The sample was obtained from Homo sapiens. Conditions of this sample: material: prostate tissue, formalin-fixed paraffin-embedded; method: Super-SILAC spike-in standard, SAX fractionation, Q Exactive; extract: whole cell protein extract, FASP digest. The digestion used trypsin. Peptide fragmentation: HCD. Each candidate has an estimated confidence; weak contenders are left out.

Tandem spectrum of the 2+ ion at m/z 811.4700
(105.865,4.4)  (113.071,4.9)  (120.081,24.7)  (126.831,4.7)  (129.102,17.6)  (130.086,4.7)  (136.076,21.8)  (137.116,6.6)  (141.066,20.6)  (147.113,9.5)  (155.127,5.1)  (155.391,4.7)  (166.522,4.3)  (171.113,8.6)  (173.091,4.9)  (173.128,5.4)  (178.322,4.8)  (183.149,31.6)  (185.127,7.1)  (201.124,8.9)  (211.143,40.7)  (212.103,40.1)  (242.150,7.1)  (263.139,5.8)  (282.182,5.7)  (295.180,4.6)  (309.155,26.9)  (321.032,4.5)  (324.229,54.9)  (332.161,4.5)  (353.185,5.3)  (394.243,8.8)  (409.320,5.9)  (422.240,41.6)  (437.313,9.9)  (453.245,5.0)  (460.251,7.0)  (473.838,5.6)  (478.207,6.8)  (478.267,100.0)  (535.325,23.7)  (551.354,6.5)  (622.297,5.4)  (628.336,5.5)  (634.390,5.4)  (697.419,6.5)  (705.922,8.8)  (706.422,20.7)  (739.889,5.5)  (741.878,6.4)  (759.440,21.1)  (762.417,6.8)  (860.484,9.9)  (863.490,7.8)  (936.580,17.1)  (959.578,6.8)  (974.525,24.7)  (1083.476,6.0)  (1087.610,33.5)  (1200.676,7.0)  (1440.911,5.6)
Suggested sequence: [+43.0058]-PAPLLLNTPAIPSFK [high]
Formula: C77H124N18O20; Error: +0.9 ppm; Bonds covered: 10 of 14; Protein match: Alpha-methylacyl-CoA racemase (AMACR, Q9UHK6); Measured neutral mass: 1620.925 Da; Order not fixed by the main ion series: P9-I11, P12-F14
Annotated peaks: a1 113.071, imm F 120.081, y1-H2O 129.102, y1-NH3 130.086, b1 141.066, y1 147.113, internal-PL-CO 183.149, internal-AI 185.127, internal-PL 211.143, b2 212.103, internal-APL 282.182, b3 309.155, internal-PLL 324.229, internal-PSF 332.161, a4 394.243, b4 422.240, internal-PLLL 437.313, y4-H2O 460.251, y4 478.267, b5 535.325, internal-PLLLN 551.354, y13-NH3++ 697.419, y13++ 705.922, y7 759.440, y8 860.484, b8 863.490, y9 974.525, y10 1087.610